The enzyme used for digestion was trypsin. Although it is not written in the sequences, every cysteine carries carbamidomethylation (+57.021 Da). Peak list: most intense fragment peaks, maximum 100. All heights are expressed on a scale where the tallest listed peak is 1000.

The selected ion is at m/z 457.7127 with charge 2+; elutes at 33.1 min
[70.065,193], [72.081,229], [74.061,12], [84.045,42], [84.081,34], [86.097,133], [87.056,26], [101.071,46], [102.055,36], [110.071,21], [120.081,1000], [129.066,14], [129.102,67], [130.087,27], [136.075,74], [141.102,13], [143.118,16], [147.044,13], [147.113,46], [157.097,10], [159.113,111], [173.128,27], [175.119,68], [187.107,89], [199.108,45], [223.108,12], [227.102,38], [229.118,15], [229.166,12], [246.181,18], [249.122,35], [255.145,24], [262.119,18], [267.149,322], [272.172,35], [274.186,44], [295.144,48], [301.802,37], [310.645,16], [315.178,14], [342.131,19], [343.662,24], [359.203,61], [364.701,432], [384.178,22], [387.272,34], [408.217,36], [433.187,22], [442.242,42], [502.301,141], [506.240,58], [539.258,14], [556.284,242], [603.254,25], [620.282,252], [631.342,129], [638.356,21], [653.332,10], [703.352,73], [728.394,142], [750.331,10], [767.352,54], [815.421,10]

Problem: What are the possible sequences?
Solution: FFNM[+15.9949]SPR, almost certain, 99%

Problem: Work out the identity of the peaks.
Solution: 175.12 (y1), 272.17 (y2), 359.20 (y3), 506.24 (y4), 620.28 (y5), 310.65 (y5^2), 767.35 (y6), 384.18 (y6^2), 295.14 (b2), 255.15 (y2-NH3), 442.24 (y4-CH4SO), 556.28 (y5-CH4SO), 603.25 (y5-NH3), 703.35 (y6-CH4SO), 750.33 (y6-NH3), 267.15 (a2), 262.12 (int(FN)), 70.07 (imm. P), 87.06 (imm. N), 120.08 (imm. F)

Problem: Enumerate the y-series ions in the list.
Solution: y1, y2, y3, y4, y5 and y6.